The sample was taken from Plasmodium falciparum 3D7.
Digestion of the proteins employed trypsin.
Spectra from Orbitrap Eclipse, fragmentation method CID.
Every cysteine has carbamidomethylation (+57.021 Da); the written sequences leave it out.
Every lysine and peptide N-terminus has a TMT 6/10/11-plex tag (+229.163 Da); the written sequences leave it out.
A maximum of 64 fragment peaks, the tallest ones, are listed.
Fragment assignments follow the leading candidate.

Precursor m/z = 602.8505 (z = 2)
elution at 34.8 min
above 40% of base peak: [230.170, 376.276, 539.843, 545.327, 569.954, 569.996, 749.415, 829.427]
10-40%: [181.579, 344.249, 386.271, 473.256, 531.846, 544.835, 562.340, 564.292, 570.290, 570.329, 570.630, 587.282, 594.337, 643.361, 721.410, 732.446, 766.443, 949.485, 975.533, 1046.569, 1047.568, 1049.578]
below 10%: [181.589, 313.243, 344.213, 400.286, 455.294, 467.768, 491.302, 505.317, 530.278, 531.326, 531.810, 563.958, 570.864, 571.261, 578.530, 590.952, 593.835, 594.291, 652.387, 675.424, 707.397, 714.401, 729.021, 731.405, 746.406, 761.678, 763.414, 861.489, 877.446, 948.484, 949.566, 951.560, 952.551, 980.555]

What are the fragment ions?
y1 376.28 | y2 491.30 | y3 562.34 | y4 675.42 | y5 732.45 | y6 861.49 | b1 344.21 | b2 473.26 | b3 530.28 | b4 643.36 | b5 714.40 | b6 829.43 | parent-NH3++ 594.34 | whole tag 230.17

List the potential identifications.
{"NEGIADK": "99%"}

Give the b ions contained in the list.
b1, b2, b3, b4, b5 and b6.

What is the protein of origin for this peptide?
Glutamine synthetase, putative (PF3D7_0922600, C0H551), residues 125 to 131.

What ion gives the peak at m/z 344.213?
The peak at m/z 344.213 comes from b1, that is, the first residue (N), charge 1+.

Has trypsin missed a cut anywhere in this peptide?
Zero.